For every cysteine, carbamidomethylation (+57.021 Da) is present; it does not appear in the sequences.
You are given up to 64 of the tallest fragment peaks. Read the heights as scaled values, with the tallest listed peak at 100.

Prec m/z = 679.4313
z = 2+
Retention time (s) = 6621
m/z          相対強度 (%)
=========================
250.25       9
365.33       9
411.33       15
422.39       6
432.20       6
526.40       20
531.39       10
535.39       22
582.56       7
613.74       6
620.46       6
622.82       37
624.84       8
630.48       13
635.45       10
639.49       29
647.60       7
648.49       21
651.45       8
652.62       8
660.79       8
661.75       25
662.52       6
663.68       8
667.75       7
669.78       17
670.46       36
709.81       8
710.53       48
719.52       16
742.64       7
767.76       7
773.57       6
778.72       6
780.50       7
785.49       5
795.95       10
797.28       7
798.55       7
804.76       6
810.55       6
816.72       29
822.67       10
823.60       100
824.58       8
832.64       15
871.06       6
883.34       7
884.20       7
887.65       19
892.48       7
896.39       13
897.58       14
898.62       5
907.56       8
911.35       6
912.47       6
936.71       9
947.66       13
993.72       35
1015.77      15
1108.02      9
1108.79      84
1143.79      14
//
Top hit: LK[Label:13C(6)15N(2)]DGILAIDLLR[Label:13C(6)15N(4)], probability 99%
Precursor error: +1.5 ppm | Cleavages seen: 9 of 11 | Species: Staphylococcus aureus | Order not shown by the fragments: L10-R12
Fragment assignments: 250.25 b_2+, 365.33 b_3+, 411.33 y_3+, 422.39 b_4+, 526.40 y_4+, 535.39 b_5+, 620.46 a_6+, 622.82 y_11++, 630.48 b_6-H2O+, 639.49 y_5+, 648.49 b_6+, 670.46 p-H2O++, 710.53 y_6+, 719.52 b_7+, 823.60 y_7+, 824.58 y_7+ isotope, 832.64 b_8+, 936.71 y_8+, 947.66 b_9+, 993.72 y_9+, 1108.79 y_10+

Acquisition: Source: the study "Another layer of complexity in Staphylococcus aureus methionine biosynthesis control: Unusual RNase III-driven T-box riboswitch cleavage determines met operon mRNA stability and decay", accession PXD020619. The sample was obtained from Staphylococcus aureus subsp. aureus str. Newman. Cleaved with trypsin. Tandem mass spectra were obtained by CID. MS2 resolution: low (0.5 m/z tolerance).